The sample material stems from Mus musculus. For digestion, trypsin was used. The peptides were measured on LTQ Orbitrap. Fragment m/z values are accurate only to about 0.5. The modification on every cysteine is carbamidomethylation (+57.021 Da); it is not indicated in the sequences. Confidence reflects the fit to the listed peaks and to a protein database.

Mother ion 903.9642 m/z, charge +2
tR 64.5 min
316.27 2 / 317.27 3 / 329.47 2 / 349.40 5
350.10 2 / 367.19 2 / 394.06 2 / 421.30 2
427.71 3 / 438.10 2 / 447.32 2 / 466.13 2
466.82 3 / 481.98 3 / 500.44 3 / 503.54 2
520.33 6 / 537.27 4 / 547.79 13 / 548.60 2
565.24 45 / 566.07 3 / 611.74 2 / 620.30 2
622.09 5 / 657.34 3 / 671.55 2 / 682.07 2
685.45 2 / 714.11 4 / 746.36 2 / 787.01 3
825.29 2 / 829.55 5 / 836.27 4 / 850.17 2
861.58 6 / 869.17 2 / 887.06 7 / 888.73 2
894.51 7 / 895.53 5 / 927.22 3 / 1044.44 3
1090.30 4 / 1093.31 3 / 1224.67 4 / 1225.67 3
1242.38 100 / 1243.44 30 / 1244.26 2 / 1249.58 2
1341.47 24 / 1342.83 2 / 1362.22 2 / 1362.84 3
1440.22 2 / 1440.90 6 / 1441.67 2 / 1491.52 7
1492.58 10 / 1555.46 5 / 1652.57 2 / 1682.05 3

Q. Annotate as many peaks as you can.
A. 657.34: y5, 714.11: y6, 1044.44: y9, 1242.38: y11, 1341.47: y12, 466.13: b4, 565.24: b5, 1093.31: b10, 1491.52: b14, 825.29: y7-NH3, 1652.57: y15-NH3, 350.10: b3-NH3, 537.27: a5, 566.07: b5 isotope, 1243.44: y11 isotope

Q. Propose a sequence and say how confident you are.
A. HNDVVPTMAQGVIEYK[Label:13C(6)]
Confidence: 95%
Lower-ranked matches: HNDVVPTMAQGVLEYK[Label:13C(6)] (prob. 5%)
The I/L forms fit the peaks equally well.

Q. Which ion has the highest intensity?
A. m/z 1242.38 is assigned as y11, that is, the last 11 residues (PTMAQGVIEYK), charge 1+.

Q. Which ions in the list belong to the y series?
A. y5, y6, y9, y11 and y12.

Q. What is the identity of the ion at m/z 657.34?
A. Ion y5 is the peak at m/z 657.34: the last 5 residues (VIEYK), charge 1+.

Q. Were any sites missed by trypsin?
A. No missed sites.